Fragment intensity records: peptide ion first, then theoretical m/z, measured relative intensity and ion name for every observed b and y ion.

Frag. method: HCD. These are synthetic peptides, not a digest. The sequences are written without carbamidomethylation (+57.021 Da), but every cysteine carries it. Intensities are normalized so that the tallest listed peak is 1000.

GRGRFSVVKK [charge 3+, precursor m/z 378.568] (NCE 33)
147.113/863 "y1"; 214.130/216 "b2"; 331.180/464 "b6^2"; 380.714/638 "b7^2";
430.248/479 "b8^2"; 494.296/1000 "b9^2"

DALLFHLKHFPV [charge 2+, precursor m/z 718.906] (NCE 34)
118.086/7 "y1"; 187.071/117 "b2"; 215.139/1000 "y2"; 300.155/312 "b3";
362.207/107 "y3"; 405.729/6 "b7^2"; 413.239/109 "b4"; 439.256/32 "y7^2";
499.266/41 "y4"; 512.790/32 "y8^2"; 538.306/28 "b9^2"; 560.308/26 "b5";
569.332/33 "y9^2"; 611.840/83 "b10^2"; 625.874/21 "y10^2"; 627.361/37 "y5";
660.367/15 "b11^2"; 661.393/13 "y11^2"; 697.367/90 "b6"; 740.445/23 "y6";
810.451/151 "b7"; 877.504/52 "y7"; 938.546/33 "b8"; 1024.573/39 "y8";
1075.605/9 "b9"; 1137.657/15 "y9"; 1222.673/97 "b10"

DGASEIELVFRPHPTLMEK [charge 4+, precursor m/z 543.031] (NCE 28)
147.113/383 "y1"; 173.056/454 "b2"; 244.093/332 "b3"; 331.125/56 "b4";
359.694/96 "y6^2"; 570.652/332 "y14^3"; 613.666/249 "y15^3"; 628.334/173 "y10^2";
642.677/1000 "y16^3"; 666.356/203 "y17^3"; 677.869/172 "y11^2"; 718.380/79 "y6";
734.411/211 "y12^2"; 798.932/289 "y13^2"; 855.474/158 "y14^2"

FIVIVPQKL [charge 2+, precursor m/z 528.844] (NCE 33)
260.197/222 "y2"; 261.160/474 "b2"; 292.692/9 "y5^2"; 360.228/190 "b3";
388.255/28 "y3"; 398.768/6 "y7^2"; 473.312/43 "b4"; 485.308/1000 "y4";
584.377/287 "y5"; 697.461/132 "y6"; 796.529/363 "y7"; 909.613/18 "y8"

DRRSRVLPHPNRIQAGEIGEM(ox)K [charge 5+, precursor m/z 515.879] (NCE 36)
147.113/1000 "y1"; 212.099/63 "y3^2"; 224.461/19 "b5^3"; 240.610/26 "y4^2";
258.138/44 "b4^2"; 272.135/26 "b2"; 294.148/612 "y2"; 295.179/39 "b7^3";
297.152/104 "y5^2"; 327.530/456 "b8^3"; 336.188/28 "b5^2"; 373.216/346 "b9^3";
442.265/122 "b7^2"; 480.212/654 "y4"; 486.917/653 "y13^3"; 490.791/377 "b8^2";
533.310/169 "b13^3"; 559.320/630 "b9^2"; 593.296/214 "y5"; 618.682/100 "b16^3";
661.696/554 "b17^3"; 681.346/185 "y12^2"; 699.391/138 "b18^3"; 718.398/319 "b19^3";
729.872/521 "y13^2"; 761.412/80 "b20^3"

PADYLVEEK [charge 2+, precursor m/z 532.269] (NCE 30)
147.113/738 "y1"; 169.097/795 "b2"; 284.124/558 "b3"; 405.198/225 "y3";
447.187/209 "b4"; 504.266/378 "y4"; 560.271/234 "b5"; 617.350/259 "y5";
659.340/181 "b6"; 780.414/597 "y6"; 788.383/309 "b7"; 895.441/916 "y7";
917.425/207 "b8"; 966.478/1000 "y8"

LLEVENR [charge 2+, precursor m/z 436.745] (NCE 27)
175.119/21 "y1"; 227.175/231 "b2"; 259.140/2 "y4^2"; 289.162/98 "y2";
323.661/1 "y5^2"; 356.218/41 "b3"; 380.203/26 "y6^2"; 418.204/98 "y3";
455.286/3 "b4"; 517.273/271 "y4"; 646.315/1000 "y5"; 759.400/191 "y6"

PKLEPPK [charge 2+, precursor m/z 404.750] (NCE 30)
147.113/143 "y1"; 226.155/203 "b2"; 244.166/207 "y2"; 283.171/96 "b5^2";
331.697/17 "b6^2"; 339.239/63 "b3"; 341.218/1000 "y3"; 356.224/93 "y6^2";
470.261/40 "y4"; 565.334/69 "b5"; 583.345/200 "y5"; 711.440/252 "y6"

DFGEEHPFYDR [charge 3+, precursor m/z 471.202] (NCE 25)
175.119/26 "y1"; 263.103/65 "b2"; 290.146/5 "y2"; 320.124/6 "b3";
349.169/42 "y5^2"; 358.138/1 "b6^2"; 417.698/61 "y6^2"; 449.167/1 "b4";
453.209/27 "y3"; 482.220/51 "y7^2"; 546.741/37 "y8^2"; 575.252/1000 "y9^2";
600.278/13 "y4"; 648.786/16 "y10^2"; 697.330/197 "y5"; 715.268/2 "b6";
834.389/12 "y6"; 963.432/6 "y7"

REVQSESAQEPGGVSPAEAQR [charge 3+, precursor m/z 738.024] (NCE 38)
175.119/231 "y1"; 286.151/83 "b2"; 303.178/42 "y2"; 336.177/127 "y6^2";
374.215/257 "y3"; 379.693/46 "y7^2"; 385.219/78 "b3"; 408.696/69 "b7^2";
503.257/133 "y4"; 513.278/267 "b4"; 534.775/141 "y11^2"; 572.765/56 "b10^2";
574.294/169 "y5"; 600.310/110 "b5"; 671.347/834 "y6"; 729.353/313 "b6";
758.379/890 "y7"; 771.363/22 "b15^2"; 816.385/286 "b7"; 857.448/115 "y8";
887.422/328 "b8"; 914.469/189 "y9"; 971.490/407 "y10"; 1015.480/290 "b9";
1068.543/1000 "y11"; 1144.523/467 "b10"; 1197.586/54 "y12"; 1355.619/53 "b13"

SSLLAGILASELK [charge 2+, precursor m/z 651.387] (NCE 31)
147.113/80 "y1"; 175.071/57 "b2"; 260.197/58 "y2"; 288.155/458 "b3";
389.239/39 "y3"; 401.239/145 "b4"; 472.277/78 "b5"; 476.271/138 "y4";
529.298/72 "b6"; 547.309/187 "y5"; 642.382/64 "b7"; 660.393/287 "y6";
773.477/110 "y7"; 830.498/907 "y8"; 901.535/1000 "y9"; 1014.619/335 "y10";
1127.703/32 "y11"